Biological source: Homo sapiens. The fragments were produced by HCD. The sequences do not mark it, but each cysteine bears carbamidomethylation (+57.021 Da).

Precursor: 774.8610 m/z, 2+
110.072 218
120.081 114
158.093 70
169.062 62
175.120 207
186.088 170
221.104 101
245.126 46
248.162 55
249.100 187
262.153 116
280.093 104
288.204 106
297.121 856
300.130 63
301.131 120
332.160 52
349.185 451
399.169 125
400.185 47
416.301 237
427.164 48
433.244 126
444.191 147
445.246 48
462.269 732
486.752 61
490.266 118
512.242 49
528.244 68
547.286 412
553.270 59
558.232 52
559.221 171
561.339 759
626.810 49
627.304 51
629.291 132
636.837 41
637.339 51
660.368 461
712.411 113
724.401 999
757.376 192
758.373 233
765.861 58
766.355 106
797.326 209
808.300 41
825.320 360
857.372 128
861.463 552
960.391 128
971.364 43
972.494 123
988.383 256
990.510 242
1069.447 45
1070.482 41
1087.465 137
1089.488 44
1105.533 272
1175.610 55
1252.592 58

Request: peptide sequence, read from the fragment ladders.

Since the precursor at m/z 774.8610 has charge 2+, its neutral mass is 1547.707 Da.

y ladder from the C-terminus, baseline water + proton = 19.018:
y1 175.120: +156.102 = R
y2 262.153: +87.033 = S
y3 349.185: +87.032 = S
y4 462.269: +113.084 = L/I
y5 561.339: +99.070 = V
y6 724.401: +163.062 = Y
y7 861.463: +137.062 = H
y8 990.510: +129.047 = E
y9 1105.533: +115.023 = D
y10 1252.592: +147.059 = F
From the final y ion to the whole peptide (MH+): 296.12 = a stretch that the mass alone does not identify

b ladder as read from the N-terminus, with a proton (1.007) as the base:
b? 169.062: +168.055 = a stretch that the mass alone does not identify
b? 297.121: +128.059 = Q
b? 444.191: +147.070 = F
b? 559.221: +115.030 = D
b? 825.320: +266.099 = a mass that would fit E + H
b? 988.383: +163.063 = Y

Sequence with mass gaps: [168.055 Da]QFDEHYVLSSR. Read L as L or I.

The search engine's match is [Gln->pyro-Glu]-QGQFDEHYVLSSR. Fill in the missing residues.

[Gln->pyro-Glu]-QG accounts for the 168.055 gap (calc. 168.053).
Calculated mass 1547.700 Da; observed 1547.707 Da.

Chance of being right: 99%
Fragment ions:
724.401: y6+
297.121: b3+
561.339: y5+
462.269: y4+
861.463: y7+
349.185: y3+
825.320: b7+
1105.533: y9+
988.383: b8+
990.510: y8+
110.072: imm. H
797.326: a7+
175.120: y1+
559.221: b5+
186.088: internal GQ
444.191: b4+
960.391: a8+
972.494: y8-H2O+
301.131: internal HY
262.153: y2+
120.081: imm. F
766.355: parent-NH3++
280.093: b3-NH3+
158.093: y1-NH3+
169.062: b2+
486.752: y8-H2O++
553.270: y9++
765.861: parent-H2O++
1252.592: y10+
332.160: y3-NH3+
626.810: y10++
427.164: b4-NH3+
445.246: y4-NH3+
245.126: y2-NH3+
1069.447: b9-H2O+
971.364: b8-NH3+
808.300: b7-NH3+